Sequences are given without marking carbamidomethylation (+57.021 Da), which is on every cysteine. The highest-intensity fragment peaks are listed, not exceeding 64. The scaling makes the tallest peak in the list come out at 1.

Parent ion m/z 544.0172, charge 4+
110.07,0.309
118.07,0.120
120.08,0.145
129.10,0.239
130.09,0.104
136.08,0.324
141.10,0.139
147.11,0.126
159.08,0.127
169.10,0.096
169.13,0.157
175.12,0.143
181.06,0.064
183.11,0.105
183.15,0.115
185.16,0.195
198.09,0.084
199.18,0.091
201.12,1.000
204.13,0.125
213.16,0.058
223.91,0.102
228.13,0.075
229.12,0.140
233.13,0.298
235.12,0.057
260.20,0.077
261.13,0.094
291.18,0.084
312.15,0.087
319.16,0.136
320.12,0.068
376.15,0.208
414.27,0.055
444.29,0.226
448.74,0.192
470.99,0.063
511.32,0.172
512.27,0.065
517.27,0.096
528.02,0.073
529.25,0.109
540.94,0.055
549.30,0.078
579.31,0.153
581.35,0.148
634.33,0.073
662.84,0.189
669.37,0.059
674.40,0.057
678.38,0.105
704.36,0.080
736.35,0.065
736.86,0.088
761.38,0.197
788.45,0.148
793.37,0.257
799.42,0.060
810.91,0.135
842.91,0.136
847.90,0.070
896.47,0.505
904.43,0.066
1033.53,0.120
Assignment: DLM(ox)IVNM(ox)GPHHPSMHGVLR [0.99]
PTMs: oxidation on M3 and oxidation on M7 | Formula: C92H149N29O26S3 | Theoretical neutral mass: 2172.0391 Da | Mass error: +0.3 ppm | Explained intensity: 59% | Bond coverage: 13 of 18 | Residues whose order the peaks leave open: D1-L2, P9-H10, S13-M14, G16-L18
Assignments:
m/z 175.12: y1
m/z 444.29: y4
m/z 581.35: y5
m/z 291.18: y5++
m/z 799.42: y7
m/z 896.47: y8
m/z 448.74: y8++
m/z 1033.53: y9
m/z 517.27: y9++
m/z 634.33: y11++
m/z 662.84: y12++
m/z 736.35: y13++
m/z 793.37: y14++
m/z 529.25: y14+++
m/z 842.91: y15++
m/z 229.12: b2
m/z 376.15: b3
m/z 704.36: y13-CH4SO++
m/z 761.38: y14-CH4SO++
m/z 810.91: y15-CH4SO++
m/z 312.15: b3-CH4SO
m/z 201.12: a2
m/z 528.02: precursor-CH4SO++++
m/z 185.16: int. IV-CO
m/z 213.16: int. IV
m/z 233.13: int. LM(ox)-CO
m/z 235.12: int. PH
m/z 261.13: int. LM(ox)
m/z 110.07: H immonium
m/z 736.86: y13++ 13C

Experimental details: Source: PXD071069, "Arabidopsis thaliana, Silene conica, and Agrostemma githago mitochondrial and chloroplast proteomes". Sample details: organism: Arabidopsis thaliana; strain: Col-0; material: purified chloroplasts from rosette leaves; time: about 9 weeks after sowing; medium: potting mix, short day (10 h light); extract: PreOmics iST lysis, S-trap tryptic digest. enzyme=trypsin. Mass spectrometer Q Exactive HF, fragmentation HCD.